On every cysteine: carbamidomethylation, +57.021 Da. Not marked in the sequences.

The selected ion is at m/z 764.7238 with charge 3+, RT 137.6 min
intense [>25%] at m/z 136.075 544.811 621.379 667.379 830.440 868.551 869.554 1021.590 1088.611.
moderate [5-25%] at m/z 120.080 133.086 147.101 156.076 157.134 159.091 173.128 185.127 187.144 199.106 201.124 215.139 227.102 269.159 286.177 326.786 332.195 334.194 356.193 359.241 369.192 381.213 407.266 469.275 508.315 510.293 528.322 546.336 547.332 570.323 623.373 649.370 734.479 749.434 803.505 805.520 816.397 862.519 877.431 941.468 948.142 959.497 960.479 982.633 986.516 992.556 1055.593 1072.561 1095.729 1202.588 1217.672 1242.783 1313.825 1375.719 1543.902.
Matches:
* LSWLDGSGLGFSLEYPTISLH (prob. 99%)
Modifications: none
Elemental formula: C107H158N24O32
Theoretical neutral mass: 2291.1474 Da
Mass error: +0.9 ppm
Explained intensity: 31%
Bonds covered: 11 of 20
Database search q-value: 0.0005
Residues the ladder does not order: L1-S2, W3-G8, L9-S12
Fragment assignments: 120.080 is immonium F, 136.075 is immonium Y, 156.076 is y1, 159.091 is immonium W, 173.128 is a2, 201.124 is b2, 269.159 is y2, 334.194 is y6^2, 356.193 is y3, 369.192 is b3-18, 469.275 is y4, 570.323 is y5, 649.370 is y6-18, 667.379 is y6, 816.397 is b8, 830.440 is y7, 941.468 is y8-18, 959.497 is y8, 1072.561 is y9, 1202.588 is b12-18

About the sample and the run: The sample under study is from Homo sapiens. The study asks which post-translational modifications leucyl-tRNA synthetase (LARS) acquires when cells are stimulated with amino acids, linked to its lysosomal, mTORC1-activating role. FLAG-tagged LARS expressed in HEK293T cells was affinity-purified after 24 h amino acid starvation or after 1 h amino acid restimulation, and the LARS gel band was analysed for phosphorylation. Sample conditions: strain: HEK293T; material: cells; genotype: overexpression of FLAG-tagged LARS; extract: anti-FLAG affinity purification, in-gel digest of LARS band. The digesting enzyme was trypsin. Data were collected on Orbitrap Eclipse.